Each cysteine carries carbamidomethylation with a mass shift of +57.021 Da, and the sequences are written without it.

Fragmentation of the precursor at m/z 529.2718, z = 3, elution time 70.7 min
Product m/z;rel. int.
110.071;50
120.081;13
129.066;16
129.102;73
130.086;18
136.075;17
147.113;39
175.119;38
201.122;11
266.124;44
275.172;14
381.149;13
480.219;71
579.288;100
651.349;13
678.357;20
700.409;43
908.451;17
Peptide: HQDVVVEQTQFQK
Confidence in the match: 99%
Chemical formula: C69H108N20O23
Monoisotopic mass: 1584.7896 Da
Share of listed intensity explained: 79%
Cleavages seen: 8 of 12
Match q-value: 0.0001
Source protein: Protein kinase domain-containing protein (hpo-34, Q93637)
Observed mass: 1584.794 Da
What each peak is:
mz,ion
147.113,y1
275.172,y2
651.349,y5
908.451,y7
266.124,b2
381.149,b3
480.219,b4
579.288,b5
678.357,b6
129.102,y1-H2O
130.086,y1-NH3
110.071,Imm-H
120.081,Imm-F

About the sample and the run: Origin (species): Caenorhabditis elegans. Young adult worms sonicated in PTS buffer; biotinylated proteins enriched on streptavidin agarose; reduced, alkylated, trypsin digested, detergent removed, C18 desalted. Recorded for this sample: material: whole animals, neuronal proteins labelled by TurboID; genotype: pkc-1(nj3) loss of function; pan-neuronal TurboID; time: young adult; extract: streptavidin-enriched proteins, total peptides. The proteins underwent trypsin digestion. The fragmentation method was HCD, and the measurements were made on Q Exactive HF.